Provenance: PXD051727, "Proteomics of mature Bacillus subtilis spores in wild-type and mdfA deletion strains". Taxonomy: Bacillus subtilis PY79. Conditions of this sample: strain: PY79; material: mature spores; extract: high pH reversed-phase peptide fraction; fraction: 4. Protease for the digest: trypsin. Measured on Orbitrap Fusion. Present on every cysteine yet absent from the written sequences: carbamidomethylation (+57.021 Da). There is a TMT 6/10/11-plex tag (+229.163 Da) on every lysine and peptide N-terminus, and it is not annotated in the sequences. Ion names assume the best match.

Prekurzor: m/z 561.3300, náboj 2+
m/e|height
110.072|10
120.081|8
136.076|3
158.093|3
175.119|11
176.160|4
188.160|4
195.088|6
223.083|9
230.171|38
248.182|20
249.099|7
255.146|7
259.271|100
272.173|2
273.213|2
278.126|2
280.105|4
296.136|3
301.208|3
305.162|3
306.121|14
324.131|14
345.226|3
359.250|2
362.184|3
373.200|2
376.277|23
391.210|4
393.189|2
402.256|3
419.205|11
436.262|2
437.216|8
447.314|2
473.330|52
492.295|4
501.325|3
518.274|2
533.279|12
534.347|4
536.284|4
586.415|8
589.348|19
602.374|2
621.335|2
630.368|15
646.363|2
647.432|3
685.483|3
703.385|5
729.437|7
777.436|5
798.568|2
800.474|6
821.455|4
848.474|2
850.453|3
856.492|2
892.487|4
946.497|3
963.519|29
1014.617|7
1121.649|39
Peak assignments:
a3	473.330
parent	1121.649
whole tag	230.171
b4	630.368
y1	175.119
imm F	120.081
b5	729.437
b6	800.474
y6-NH3	703.385
y7	821.455
y4	492.295
y1-NH3	158.093
b3	501.325
b2	402.256
y2-NH3	305.162
b1	301.208
a4	602.374
a1	273.213
y5	621.335
Candidate peptides:
1) ATVEVAFR, 99%
Mass error: +1.0 ppm; Share of listed intensity explained: 35%; Source protein: Large ribosomal subunit protein uL1 (rplA, Q06797); Position in protein: 40-47; Protein's organism: Bacillus subtilis; Observed mass: 1120.645 Da; Stretches of unproven order: none